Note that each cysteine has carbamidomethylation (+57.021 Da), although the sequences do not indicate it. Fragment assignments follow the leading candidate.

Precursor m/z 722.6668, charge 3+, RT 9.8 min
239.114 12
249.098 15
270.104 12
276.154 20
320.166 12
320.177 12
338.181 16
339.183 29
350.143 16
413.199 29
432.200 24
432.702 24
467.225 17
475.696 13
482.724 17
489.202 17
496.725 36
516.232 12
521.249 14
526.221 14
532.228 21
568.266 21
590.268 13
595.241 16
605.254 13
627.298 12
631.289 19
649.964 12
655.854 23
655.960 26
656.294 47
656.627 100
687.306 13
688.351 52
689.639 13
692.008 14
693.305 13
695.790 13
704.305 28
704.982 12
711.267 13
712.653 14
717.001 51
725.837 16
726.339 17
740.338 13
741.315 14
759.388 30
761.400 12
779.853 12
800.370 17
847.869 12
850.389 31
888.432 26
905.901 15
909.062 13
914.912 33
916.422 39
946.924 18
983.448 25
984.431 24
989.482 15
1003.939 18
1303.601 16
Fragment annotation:
| m/z | ion |
|---|---|
| 276.154 | y2 +EK |
| 688.351 | y6 |
| 759.388 | y7 +A |
| 888.432 | y8 +E |
| 989.482 | y9 +T |
| 1303.601 | y12 +EGQ |
| 850.389 | y16^2 |
| 914.912 | y17^2 +E |
| 983.448 | y18^2 +H |
| 655.960 | y18^3 |
| 338.181 | b3 +VTH |
| 467.225 | b4 +E |
| 568.266 | b5 +T |
| 726.339 | b7 +SA |
| 432.200 | b8^2 +H |
| 496.725 | b9^2 +E |
| 704.305 | b13^2 |
| 905.901 | y17-H2O^2 |
| 320.177 | b3-H2O |
| 516.232 | b10-H2O^2 |
| 695.790 | b13-NH3^2 |
| 779.853 | b15-NH3^2 |
| 717.001 | precursor-NH3^3 |
| 432.702 | b8^2+i |
| 656.294 | y18^3+i |
| 656.627 | y18^3+2i |
Possible identities: {"VTHETSAHEGQTEAPSIDEK": "firm, 99%"}
Mods: none | Elemental formula: C89H140N26O37 | Calculated monoisotopic mass: 2164.9873 Da | Bonds covered: 12 of 19 | Order not shown by the fragments: V1-T2, S6-A7, G10-Q11, P15-D18, E19-K20

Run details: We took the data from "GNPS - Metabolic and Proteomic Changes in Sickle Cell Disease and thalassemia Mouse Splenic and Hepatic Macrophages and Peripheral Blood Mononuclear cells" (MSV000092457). Taxonomy: Mus musculus. Sample details: material: spleen macrophages; health: beta-thalassemia; genotype: Hbbth3/+ (heterozygous beta1/beta2 globin deletion). The peptides come from proteins digested with trypsin. Acquisition was done on timsTOF Pro 2.